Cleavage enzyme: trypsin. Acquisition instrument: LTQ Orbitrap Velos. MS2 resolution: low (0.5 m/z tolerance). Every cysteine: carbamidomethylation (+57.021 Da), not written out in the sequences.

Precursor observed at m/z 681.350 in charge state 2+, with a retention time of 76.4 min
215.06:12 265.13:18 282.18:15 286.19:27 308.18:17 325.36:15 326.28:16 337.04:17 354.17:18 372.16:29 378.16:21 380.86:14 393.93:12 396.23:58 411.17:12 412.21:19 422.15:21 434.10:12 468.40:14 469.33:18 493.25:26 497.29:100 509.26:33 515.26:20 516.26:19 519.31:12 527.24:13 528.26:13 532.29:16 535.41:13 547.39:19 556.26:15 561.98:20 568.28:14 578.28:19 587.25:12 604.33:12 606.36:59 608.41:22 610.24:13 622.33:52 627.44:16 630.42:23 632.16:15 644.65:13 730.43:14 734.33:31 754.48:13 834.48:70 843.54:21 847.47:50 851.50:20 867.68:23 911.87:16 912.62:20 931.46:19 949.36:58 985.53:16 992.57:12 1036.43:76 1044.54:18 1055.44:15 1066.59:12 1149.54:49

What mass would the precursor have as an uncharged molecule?
The m/z less the proton mass (1.00728), all multiplied by 2, is 1360.685 Da.

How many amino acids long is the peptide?
Number of residues: 12.

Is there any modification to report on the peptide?
No, there is none to report.

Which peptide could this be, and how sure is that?
LVLSDGVYHACK
How sure: 0.99

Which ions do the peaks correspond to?
y3 378.16
y4 515.26
y7 834.48
y8 949.36
y9 1036.43
y10 1149.54
b3 326.28
b5 528.26
b8 847.47
y4-H2O 497.29
y8-H2O 931.46
b3-H2O 308.18